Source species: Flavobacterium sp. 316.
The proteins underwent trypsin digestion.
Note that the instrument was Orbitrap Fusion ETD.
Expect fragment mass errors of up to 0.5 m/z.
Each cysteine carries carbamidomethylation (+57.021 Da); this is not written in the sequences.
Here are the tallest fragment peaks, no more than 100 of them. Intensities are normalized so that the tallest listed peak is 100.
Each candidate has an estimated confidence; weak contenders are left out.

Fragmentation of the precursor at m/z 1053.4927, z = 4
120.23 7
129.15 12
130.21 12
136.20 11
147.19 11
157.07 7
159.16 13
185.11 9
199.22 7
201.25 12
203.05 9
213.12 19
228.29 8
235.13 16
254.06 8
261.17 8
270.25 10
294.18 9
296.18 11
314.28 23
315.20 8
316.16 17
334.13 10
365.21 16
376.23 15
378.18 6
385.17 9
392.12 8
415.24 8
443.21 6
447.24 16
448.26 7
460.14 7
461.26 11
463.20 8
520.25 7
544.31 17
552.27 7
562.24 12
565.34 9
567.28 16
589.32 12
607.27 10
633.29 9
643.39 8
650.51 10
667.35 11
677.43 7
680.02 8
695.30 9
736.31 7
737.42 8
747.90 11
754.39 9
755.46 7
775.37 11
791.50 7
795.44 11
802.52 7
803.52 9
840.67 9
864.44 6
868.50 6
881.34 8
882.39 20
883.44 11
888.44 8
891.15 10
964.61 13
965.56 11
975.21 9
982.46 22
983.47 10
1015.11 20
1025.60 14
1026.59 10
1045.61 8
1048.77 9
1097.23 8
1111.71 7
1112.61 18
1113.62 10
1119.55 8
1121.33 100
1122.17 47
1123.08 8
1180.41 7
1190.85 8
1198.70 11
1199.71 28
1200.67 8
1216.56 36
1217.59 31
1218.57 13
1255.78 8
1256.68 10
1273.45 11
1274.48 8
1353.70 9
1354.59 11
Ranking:
#1 FGSWEFGAM[Oxidation]QDISDIIGVPDTFTVN[Deamidated]IHPHTWQSDAFK (confidence 0.45)
#2 FGSWEFGAM[Oxidation]Q[Deamidated]DISDIIGVPDTFTVNIHPHTWQSDAFK (confidence 0.40)
#3 other (confidence 0.15)
Same sequence; the site is what is uncertain.
Measured neutral mass: 4209.942 Da
Peak annotations for the first candidate: 129.15: y1-H2O, 147.19: y1, 159.16: imm(W), 294.18: y2, 365.21: y3, 460.14: b4-H2O, 463.20: y4-NH3, 567.28: y5, 607.27: b5, 695.30: y6, 736.31: b6-H2O, 754.39: b6, 791.50: y13++, 881.34: y7, 882.39: b8, 883.44: b8 M+1, 982.46: y8, 983.47: y8 M+1, 1119.55: y9, 1121.33: y19++, 1199.71: y21++, 1216.56: y10, 1217.59: y10 M+1, 1353.70: y11